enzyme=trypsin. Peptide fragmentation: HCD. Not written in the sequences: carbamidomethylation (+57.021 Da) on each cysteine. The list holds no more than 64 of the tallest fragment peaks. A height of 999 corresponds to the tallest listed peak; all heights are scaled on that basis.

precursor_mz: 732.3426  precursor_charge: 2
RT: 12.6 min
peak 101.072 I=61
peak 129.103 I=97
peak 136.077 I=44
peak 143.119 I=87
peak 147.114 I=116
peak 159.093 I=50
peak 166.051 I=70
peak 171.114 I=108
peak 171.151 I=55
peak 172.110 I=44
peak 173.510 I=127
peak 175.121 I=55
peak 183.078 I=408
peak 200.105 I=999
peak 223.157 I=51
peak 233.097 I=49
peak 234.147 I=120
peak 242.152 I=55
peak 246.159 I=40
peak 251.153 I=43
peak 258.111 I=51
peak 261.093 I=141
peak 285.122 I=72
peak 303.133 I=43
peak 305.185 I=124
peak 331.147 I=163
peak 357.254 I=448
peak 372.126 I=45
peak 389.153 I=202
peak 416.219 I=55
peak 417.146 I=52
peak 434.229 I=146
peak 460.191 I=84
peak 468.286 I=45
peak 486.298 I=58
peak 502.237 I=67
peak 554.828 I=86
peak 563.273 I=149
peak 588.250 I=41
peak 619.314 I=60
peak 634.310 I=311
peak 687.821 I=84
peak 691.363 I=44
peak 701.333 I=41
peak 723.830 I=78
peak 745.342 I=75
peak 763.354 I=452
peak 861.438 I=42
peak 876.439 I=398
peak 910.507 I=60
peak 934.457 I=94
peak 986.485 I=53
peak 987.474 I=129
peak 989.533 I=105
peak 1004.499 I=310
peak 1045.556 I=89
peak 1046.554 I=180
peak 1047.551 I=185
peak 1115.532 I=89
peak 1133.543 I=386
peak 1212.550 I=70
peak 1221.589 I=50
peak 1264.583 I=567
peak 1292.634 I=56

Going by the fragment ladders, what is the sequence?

Neutral mass 1462.671 Da (precursor m/z 732.3426, 2+).

From the C-terminus, the y series, with water plus one proton (19.018) as its origin:
y1 147.114: +128.096 = K
y2 234.147: +87.033 = S
y3 305.185: +71.038 = A
y4 434.229: +129.044 = E
y5 563.273: +129.044 = E
y6 634.310: +71.037 = A
y7 763.354: +129.044 = E
y8 876.439: +113.085 = L/I
y9 1004.499: +128.060 = Q
y10 1133.543: +129.044 = E
y11 1264.583: +131.040 = M
Mass difference, last y ion to MH+: 199.09 = possibly A + Q

Series: b; read from: N-terminus; start: a proton (1.007):
b2 200.105: +199.098 = possibly A + Q
b3 331.147: +131.042 = M
b4 460.191: +129.044 = E
b5 588.250: +128.059 = Q
b6 701.333: +113.083 = L/I

Reading, N- to C-terminus: <gap 199.098>MEQLEAEEASK (unresolved stretches are given as masses). Read L as L or I.

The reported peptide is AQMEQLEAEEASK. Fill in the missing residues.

199.098: AQ, 199.096 by calculation
Calculated mass 1462.661 Da; observed 1462.671 Da.

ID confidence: 99%
What each peak is: 101.072 Imm-Q, 129.103 y1-H2O, 147.114 y1, 172.110 a2, 183.078 b2-NH3, 200.105 b2, 233.097 int(ME-CO), 234.147 y2, 242.152 int(QL), 258.111 int(EQ), 261.093 int(ME), 305.185 y3, 331.147 b3, 389.153 int(QME), 416.219 y4-H2O, 434.229 y4, 460.191 b4, 502.237 int(MEQL), 563.273 y5, 588.250 b5, 634.310 y6, 687.821 y12-H2O 2+, 701.333 b6, 723.830 p-NH3 2+, 745.342 y7-H2O, 763.354 y7, 876.439 y8, 986.485 y9-H2O, 987.474 y9-NH3, 1004.499 y9, 1115.532 y10-H2O, 1133.543 y10, 1264.583 y11